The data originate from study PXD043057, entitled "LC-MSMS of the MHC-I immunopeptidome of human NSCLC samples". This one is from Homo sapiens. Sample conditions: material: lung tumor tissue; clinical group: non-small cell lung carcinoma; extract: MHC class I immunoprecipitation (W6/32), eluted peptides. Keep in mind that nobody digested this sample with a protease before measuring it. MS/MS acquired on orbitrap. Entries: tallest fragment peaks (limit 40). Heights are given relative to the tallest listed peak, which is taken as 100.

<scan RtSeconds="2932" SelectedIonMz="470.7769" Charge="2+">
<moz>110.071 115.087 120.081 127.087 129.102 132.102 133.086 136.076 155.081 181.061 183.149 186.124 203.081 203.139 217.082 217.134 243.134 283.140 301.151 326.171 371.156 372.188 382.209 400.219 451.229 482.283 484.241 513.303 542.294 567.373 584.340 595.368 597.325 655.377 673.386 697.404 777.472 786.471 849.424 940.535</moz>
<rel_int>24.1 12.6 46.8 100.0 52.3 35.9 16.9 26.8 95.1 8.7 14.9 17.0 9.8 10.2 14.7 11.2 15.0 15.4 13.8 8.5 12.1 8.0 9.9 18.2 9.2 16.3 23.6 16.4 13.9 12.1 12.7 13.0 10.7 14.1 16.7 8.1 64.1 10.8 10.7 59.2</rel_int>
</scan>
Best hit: GPLDGKVAAL (90%)
Modified residues: none; Precursor error: +0.3 ppm; Bonds covered: 4 of 9; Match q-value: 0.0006; Protein's organism: Homo sapiens; Neutral mass: 939.539 Da
Labelled peaks: y1 at 132.102; y2 at 203.139; y7 at 673.386; y8 at 786.471; b2 at 155.081; y7-H2O at 655.377; a2 at 127.087; int. DGK at 301.151; int. PLD at 326.171; int. DGKV at 400.219